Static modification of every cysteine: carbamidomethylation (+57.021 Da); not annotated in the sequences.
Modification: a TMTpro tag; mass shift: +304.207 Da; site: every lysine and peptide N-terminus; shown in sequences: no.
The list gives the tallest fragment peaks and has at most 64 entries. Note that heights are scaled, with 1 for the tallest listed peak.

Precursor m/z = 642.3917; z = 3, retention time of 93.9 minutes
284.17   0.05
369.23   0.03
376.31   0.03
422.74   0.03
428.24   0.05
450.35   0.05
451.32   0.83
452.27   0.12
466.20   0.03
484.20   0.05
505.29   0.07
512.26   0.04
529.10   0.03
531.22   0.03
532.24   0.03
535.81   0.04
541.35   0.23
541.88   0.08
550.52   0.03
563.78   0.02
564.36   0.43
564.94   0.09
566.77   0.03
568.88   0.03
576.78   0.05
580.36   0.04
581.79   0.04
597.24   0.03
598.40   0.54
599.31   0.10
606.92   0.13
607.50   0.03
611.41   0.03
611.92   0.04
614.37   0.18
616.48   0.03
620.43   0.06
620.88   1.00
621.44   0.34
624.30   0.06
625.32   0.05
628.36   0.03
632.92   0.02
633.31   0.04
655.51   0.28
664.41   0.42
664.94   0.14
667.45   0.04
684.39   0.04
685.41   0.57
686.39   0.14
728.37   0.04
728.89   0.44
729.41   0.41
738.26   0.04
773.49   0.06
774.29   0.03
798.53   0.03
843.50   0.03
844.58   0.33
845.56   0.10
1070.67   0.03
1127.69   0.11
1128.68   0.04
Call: ILIEAPEGISFK (0.99)
Molecular formula: C78[13C]14H151N15[15N]4O24
Theoretical neutral mass: 1924.1530 Da
Matched intensity: 71%
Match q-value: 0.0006
From protein: Large ribosomal subunit protein uL6 (rplF, A0A291QE32)
Species: Streptomyces formicae
Peptide ends: one end was not made by the enzyme
Order not fixed by the main ion series: I1-E4, P6-E7
Peak labels:
y1: 451.32
y2: 598.40
y3: 685.41
y4: 798.53
y5++: 428.24
y7++: 541.35
y8++: 576.78
b4: 773.49
b5: 844.58
b7: 1070.67
b7++: 535.81
b8: 1127.69
b8++: 564.36
b9++: 620.88
b10++: 664.41
y2-H2O: 580.36
y3-H2O: 667.45
b9-H2O++: 611.92
b10-H2O++: 655.51
b11-H2O++: 728.89
a3: 616.48
y1 M+1: 452.27
y2 M+1: 599.31
y3 M+1: 686.39
b5 M+1: 845.56
b8 M+1: 1128.68

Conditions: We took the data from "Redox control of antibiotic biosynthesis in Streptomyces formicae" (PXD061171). This one is from Streptomyces formicae. Sample conditions: material: whole-cell biomass; medium: SFM agar; time: 5 days growth. Proteolysis: trypsin. The mass spectrometer used was Orbitrap Eclipse, with CID as the fragmentation method. MS2 resolution: low (0.5 m/z tolerance).